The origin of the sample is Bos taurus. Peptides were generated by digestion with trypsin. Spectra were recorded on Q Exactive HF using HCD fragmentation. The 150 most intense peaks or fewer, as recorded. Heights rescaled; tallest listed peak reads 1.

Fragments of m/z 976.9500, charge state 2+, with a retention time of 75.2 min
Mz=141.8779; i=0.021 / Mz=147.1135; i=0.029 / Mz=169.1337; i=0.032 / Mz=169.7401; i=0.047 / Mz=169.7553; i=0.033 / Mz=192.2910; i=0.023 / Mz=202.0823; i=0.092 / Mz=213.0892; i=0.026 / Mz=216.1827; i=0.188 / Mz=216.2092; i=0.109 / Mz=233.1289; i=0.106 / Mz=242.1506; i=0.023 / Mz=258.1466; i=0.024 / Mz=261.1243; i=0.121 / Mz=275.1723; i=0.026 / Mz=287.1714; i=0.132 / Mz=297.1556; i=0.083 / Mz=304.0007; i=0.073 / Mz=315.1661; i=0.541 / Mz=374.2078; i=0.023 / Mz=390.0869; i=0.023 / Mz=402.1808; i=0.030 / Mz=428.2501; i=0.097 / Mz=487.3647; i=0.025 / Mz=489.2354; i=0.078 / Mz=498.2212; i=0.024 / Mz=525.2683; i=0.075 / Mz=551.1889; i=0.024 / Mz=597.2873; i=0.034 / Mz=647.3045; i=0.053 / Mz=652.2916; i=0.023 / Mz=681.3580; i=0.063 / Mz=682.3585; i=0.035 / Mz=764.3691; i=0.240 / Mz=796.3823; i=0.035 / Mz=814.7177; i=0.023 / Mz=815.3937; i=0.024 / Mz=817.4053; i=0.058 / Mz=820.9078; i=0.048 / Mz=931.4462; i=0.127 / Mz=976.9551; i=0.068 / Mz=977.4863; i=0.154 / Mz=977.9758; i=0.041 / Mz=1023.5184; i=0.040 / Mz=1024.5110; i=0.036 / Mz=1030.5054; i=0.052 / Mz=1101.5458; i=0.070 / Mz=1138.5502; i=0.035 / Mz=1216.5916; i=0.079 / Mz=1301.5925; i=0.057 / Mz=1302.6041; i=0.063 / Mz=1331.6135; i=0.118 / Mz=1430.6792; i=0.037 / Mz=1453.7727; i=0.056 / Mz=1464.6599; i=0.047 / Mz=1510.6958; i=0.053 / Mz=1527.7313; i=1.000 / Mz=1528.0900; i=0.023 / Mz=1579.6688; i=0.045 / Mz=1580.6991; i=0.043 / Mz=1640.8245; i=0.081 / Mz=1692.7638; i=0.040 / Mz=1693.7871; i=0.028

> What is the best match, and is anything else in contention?
PYLDYYDNLDGVSYQK
Match confidence: secure

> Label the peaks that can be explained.
  147.11 y1
  233.13 a2
  258.15 y2-NH3
  261.12 b2
  275.17 y2
  374.21 b3
  489.24 b4
  525.27 y4
  652.29 b5
  681.36 y6
  682.36 y6 M+1
  796.38 y7
  976.96 precursor++
  1023.52 y9
  1138.55 y10
  1301.59 y11
  1302.60 y11 M+1
  1464.66 y12
  1579.67 y13
  1692.76 y14